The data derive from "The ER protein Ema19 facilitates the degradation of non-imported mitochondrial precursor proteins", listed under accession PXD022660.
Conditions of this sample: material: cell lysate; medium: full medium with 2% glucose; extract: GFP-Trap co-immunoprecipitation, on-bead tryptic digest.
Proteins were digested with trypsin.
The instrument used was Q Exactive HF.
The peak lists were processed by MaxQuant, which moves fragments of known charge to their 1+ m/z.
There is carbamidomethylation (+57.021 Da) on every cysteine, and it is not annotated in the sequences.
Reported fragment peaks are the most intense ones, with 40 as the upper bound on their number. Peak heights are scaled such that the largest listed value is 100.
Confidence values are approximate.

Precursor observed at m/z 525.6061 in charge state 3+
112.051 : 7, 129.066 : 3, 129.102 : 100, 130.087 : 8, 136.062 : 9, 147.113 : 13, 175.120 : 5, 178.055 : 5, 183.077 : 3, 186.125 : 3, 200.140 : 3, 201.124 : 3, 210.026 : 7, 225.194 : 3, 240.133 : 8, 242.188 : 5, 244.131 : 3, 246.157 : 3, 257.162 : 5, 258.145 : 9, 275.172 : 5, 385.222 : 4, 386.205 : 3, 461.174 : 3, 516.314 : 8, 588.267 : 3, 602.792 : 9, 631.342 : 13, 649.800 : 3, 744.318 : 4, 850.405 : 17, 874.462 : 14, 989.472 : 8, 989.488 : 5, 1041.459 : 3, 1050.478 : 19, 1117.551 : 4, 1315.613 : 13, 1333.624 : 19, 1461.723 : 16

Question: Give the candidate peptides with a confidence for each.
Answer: IKESGADDKDLQQK
Estimated confidence: very strong
Alternatives: -

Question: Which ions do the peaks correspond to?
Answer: 147.113 is y1 | 275.172 is y2 | 516.314 is y4 | 631.342 is y5 | 874.462 is y7 | 989.488 is y8 | 1117.551 is y10 | 602.792 is y11^2+ | 1333.624 is y12 | 1461.723 is y13 | 242.188 is b2 | 258.145 is b5^2+ | 129.102 is y1-H2O | 130.087 is y1-NH3 | 257.162 is y2-H2O | 385.222 is y3-H2O | 386.205 is y3-NH3 | 1315.613 is y12-H2O

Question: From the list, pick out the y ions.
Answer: y1, y2, y4, y5, y7, y8, y10, y11, y12 and y13.